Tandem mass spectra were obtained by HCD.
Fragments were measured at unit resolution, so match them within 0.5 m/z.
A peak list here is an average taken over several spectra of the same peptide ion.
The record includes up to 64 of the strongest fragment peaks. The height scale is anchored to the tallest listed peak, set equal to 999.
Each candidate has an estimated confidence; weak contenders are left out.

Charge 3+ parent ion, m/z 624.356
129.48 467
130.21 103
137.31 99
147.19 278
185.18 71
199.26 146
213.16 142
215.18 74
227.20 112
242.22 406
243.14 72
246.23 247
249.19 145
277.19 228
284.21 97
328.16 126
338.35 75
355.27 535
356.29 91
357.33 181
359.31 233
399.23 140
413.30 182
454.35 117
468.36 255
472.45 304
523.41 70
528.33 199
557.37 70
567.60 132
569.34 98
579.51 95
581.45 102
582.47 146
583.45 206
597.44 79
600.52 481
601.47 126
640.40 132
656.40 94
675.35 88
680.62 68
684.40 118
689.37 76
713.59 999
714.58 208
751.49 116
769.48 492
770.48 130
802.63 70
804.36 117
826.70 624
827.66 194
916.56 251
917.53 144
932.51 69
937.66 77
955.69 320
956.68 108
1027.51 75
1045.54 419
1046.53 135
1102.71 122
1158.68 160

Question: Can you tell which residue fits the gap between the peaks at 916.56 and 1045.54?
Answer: For a gap of 128.98, the match is glutamate (E), with residue mass 129.04.

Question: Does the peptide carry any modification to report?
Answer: No reportable modification.

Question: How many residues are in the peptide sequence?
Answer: 16 residues in total.

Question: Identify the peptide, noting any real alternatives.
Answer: LKDPDAEFEIIQILVK 99%

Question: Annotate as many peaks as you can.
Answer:
713.59: y6
826.70: y7
769.48: b7
600.52: y5
1045.54: b9
242.22: b2
955.69: y8
472.45: y4
147.19: y1
916.56: b8
246.23: y2
359.31: y3
714.58: y6 M+1
583.45: y5-17
827.66: y7 M+1
357.33: b3
1158.68: b10
582.47: y5-18
917.53: b8 M+1
1046.53: b9 M+1
640.40: b6
770.48: b7 M+1
601.47: y5 M+1
1102.71: y9
454.35: b4
751.49: b7-18
956.68: y8 M+1
130.21: y1-17
569.34: b5
937.66: y8-18
1027.51: b9-18
523.41: b9^2+

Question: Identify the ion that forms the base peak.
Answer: m/z 713.59, ion y6, the last 6 residues (IQILVK), charge 1+.

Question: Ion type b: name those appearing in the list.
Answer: b2, b3, b4, b5, b6, b7, b8, b9 and b10.

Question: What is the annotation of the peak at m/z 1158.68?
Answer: The annotation at m/z 1158.68 is b10, which stands for the first 10 residues (LKDPDAEFEI), charge 1+.